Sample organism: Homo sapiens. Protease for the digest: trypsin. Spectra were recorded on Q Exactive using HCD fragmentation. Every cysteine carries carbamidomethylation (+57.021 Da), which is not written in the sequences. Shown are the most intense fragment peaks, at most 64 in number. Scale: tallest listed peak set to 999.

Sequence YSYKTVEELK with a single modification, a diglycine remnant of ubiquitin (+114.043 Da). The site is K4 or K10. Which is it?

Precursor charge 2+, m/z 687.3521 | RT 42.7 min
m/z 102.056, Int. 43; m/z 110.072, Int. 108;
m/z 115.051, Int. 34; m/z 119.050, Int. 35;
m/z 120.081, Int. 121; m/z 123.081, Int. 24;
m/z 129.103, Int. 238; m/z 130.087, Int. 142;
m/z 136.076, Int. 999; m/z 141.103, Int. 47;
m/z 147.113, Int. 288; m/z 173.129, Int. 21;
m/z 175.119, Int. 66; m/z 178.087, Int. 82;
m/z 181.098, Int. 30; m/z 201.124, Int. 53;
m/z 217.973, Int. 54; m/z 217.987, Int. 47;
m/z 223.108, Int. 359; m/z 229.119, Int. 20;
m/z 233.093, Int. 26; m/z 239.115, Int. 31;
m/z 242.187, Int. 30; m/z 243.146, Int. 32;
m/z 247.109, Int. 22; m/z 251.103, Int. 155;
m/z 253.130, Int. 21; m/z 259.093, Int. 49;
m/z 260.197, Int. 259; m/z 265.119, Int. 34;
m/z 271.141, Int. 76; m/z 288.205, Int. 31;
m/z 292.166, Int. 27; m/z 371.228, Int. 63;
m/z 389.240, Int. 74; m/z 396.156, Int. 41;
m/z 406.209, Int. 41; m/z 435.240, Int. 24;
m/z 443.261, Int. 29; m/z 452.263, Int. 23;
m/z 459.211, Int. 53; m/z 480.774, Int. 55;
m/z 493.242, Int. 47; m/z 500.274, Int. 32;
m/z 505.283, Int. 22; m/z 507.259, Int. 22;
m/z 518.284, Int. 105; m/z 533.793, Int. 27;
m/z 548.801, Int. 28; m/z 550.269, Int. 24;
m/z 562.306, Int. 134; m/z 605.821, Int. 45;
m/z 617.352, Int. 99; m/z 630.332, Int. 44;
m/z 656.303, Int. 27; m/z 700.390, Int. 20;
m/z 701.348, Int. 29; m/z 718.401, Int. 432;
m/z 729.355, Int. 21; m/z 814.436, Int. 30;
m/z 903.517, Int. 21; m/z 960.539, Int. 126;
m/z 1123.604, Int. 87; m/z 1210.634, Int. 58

K4 carries the modification: YSYK[GG]TVEELK. y1 at 147.113, y2 at 260.197 and y6 at 718.401 can be matched with the modification on K4, but not with it on K10.

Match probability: 0.99
Matched peaks: 102.06 is imm E, 129.10 is y1-H2O, 130.09 is y1-NH3, 136.08 is imm Y, 147.11 is y1, 173.13 is internal TV-CO, 201.12 is internal TV, 223.11 is a2, 229.12 is internal VE, 233.09 is b2-H2O, 242.19 is y2-H2O, 251.10 is b2, 259.09 is internal EE, 260.20 is y2, 371.23 is y3-H2O, 389.24 is y3, 396.16 is b3-H2O, 406.21 is internal YK[GG], 443.26 is internal K[GG]TV, 459.21 is internal TVEE, 480.77 is y7++, 493.24 is b7++, 500.27 is y4-H2O, 507.26 is internal YK[GG]T, 518.28 is y4, 562.31 is y8++, 605.82 is y9++, 617.35 is y5, 656.30 is b4, 700.39 is y6-H2O, 718.40 is y6, 960.54 is y7, 1123.60 is y8, 1210.63 is y9